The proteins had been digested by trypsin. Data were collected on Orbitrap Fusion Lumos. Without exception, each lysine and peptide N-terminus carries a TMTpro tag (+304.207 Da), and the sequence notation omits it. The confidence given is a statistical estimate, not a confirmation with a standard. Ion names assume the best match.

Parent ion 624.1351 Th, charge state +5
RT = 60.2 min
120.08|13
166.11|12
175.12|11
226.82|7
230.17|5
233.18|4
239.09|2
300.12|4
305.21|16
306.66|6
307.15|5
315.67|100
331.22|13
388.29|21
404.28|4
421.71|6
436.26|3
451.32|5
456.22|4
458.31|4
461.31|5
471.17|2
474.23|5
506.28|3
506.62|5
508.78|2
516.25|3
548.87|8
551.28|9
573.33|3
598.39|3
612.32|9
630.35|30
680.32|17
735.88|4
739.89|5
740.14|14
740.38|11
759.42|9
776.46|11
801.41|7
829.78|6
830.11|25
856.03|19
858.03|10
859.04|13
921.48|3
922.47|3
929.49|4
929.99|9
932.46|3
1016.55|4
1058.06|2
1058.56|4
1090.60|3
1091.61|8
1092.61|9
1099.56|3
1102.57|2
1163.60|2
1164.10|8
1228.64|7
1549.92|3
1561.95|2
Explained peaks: [(175.12, "y1"), (331.22, "y2"), (166.11, "y2++"), (315.67, "y5++"), (421.71, "y7++"), (506.28, "y10+++"), (929.49, "y13++"), (436.26, "b1"), (551.28, "b2"), (680.32, "b3"), (630.35, "b5++"), (829.78, "b13+++"), (516.25, "y4-NH3"), (612.32, "y5-H2O"), (306.66, "y5-H2O++"), (307.15, "y5-NH3++"), (300.12, "internal DPS"), (456.22, "internal PSDR"), (471.17, "internal PEDE"), (1016.55, "internal PEDELK"), (120.08, "F immonium"), (305.21, "intact tag"), (929.99, "y13++ isotope")]
Proposed peptides: {"MDEFKPEDELKPDPSDRR": "firm, 99%"}
Mods: only the fixed ones | Error: -1.2 ppm | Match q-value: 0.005 | Observed mass: 3115.639 Da | Stretches of unproven order: F4-K5, P6-D8, E9-K11, P12-D13, P14-D16